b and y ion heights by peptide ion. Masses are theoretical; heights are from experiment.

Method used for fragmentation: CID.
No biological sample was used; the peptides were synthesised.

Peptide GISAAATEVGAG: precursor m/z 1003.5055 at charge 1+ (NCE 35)
303.17 1 y4
329.18 1 b4
400.22 1 b5
432.21 1 y5
471.26 2 b6
533.26 3 y6
572.30 3 b7
604.29 2 y7
675.33 2 y8
701.35 16 b8
746.37 2 y9
800.41 54 b9
833.40 3 y10
857.44 22 b10
928.47 100 b11
946.48 1 y11

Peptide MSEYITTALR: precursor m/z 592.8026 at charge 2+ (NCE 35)
175.12 3 y1
219.08 9 b2
281.17 1 y5 2+
288.20 11 y2
348.12 13 b3
359.24 16 y3
419.25 3 y7 2+
460.29 39 y4
511.19 25 b4
527.28 5 y9 2+
561.34 100 y5
624.27 29 b5
674.42 57 y6
725.32 10 b6
826.37 4 b7
837.48 43 y7
897.40 6 b8
966.53 30 y8
1010.49 5 b9
1053.56 16 y9

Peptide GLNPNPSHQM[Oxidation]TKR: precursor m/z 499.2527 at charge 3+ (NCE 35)
152.11 1 y2 2+
171.11 5 b2
175.12 1 y1
276.15 1 y4 2+
285.16 7 b3
303.21 1 y2
340.18 1 y5 2+
382.21 1 b4
404.26 1 y3
408.71 1 y6 2+
452.23 1 y7 2+
473.23 1 b9 2+
500.75 1 y8 2+
551.30 1 y4
557.77 3 y9 2+
597.27 1 b11 2+
606.30 100 y10 2+
661.32 1 b12 2+
663.32 56 y11 2+
679.36 1 y5
719.86 1 y12 2+
816.41 1 y6
817.40 1 b8
903.45 1 y7
1000.50 1 y8

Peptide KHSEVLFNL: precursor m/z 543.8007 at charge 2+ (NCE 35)
241.62 1 b4 2+
246.14 45 y2
266.16 14 b2
291.16 1 b5 2+
347.70 2 b6 2+
353.19 4 b3
393.21 35 y3
421.23 24 b7 2+
478.25 97 b8 2+
482.24 12 b4
506.30 32 y4
581.30 50 b5
605.37 9 y5
694.39 78 b6
734.41 5 y6
821.44 9 y7
841.46 100 b7
955.50 10 b8
958.50 3 y8

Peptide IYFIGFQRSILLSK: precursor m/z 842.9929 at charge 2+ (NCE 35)
234.14 1 y2
277.15 19 b2
347.23 30 y3
408.77 1 y7 2+
424.22 31 b3
460.31 34 y4
513.28 2 b8 2+
537.31 4 b4
546.33 2 y9 2+
556.80 12 b9 2+
573.40 7 y5
574.84 13 y10 2+
594.33 5 b5
613.34 17 b10 2+
660.43 14 y6
669.88 14 b11 2+
704.92 56 y12 2+
726.42 3 b12 2+
741.40 4 b6
769.94 7 b13 2+
786.45 35 y13 2+
816.53 22 y7
869.46 2 b7
944.59 20 y8
1025.56 14 b8
1091.66 23 y9
1112.59 18 b9
1148.68 98 y10
1225.67 70 b10
1261.76 22 y11
1338.76 82 b11
1408.83 17 y12
1451.84 100 b12
1538.87 25 b13
1571.89 1 y13